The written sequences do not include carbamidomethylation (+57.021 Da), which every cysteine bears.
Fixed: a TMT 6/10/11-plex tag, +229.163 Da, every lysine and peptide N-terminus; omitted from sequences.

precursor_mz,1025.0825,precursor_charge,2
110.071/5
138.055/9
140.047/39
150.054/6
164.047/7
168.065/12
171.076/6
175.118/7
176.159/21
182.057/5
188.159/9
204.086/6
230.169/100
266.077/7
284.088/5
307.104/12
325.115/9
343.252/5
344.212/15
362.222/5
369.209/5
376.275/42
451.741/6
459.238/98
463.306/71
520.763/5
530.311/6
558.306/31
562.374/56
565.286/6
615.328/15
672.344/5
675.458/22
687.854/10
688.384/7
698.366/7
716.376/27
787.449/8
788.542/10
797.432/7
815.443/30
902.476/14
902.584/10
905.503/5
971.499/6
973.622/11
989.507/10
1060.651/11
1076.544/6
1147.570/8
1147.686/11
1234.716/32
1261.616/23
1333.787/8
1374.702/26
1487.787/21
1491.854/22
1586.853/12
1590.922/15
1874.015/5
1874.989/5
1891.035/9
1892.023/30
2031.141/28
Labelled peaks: 230.169 is intact tag, 344.212 is b_1, 376.275 is y_1, 459.238 is b_2, 463.306 is y_2, 530.311 is a_3, 558.306 is b_3, 562.374 is y_3, 615.328 is b_4, 675.458 is y_4, 688.384 is a_5, 698.366 is b_5-H2O, 716.376 is b_5, 787.449 is y_14-NH3(2+), 788.542 is y_5, 797.432 is b_6-H2O, 815.443 is b_6, 902.476 is b_7, 902.584 is y_6, 971.499 is b_8-H2O, 973.622 is y_7, 989.507 is b_8, 1060.651 is y_8, 1076.544 is b_9, 1147.570 is b_10, 1147.686 is y_9, 1234.716 is y_10, 1261.616 is b_11, 1333.787 is y_11, 1374.702 is b_12, 1487.787 is b_13, 1491.854 is y_13, 1586.853 is b_14, 1590.922 is y_14
Possible identities:
#1 NDVGTVSSSANLIVSK - very strong
PTMs: only the fixed ones; Formula: C82[13C]8H155N21[15N]2O30; Error: -0.7 ppm; Matched intensity: 73%; Cleavages seen: 15 of 15; Protein: Ig-like domain-containing protein (NEMVEDRAFT_v1g80685, A7RGL6); Species: Nematostella vectensis

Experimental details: The sample was taken from Nematostella vectensis. Sample conditions: material: decellularized mesoglea (extracellular matrix). enzyme=trypsin. The data come from Q Exactive.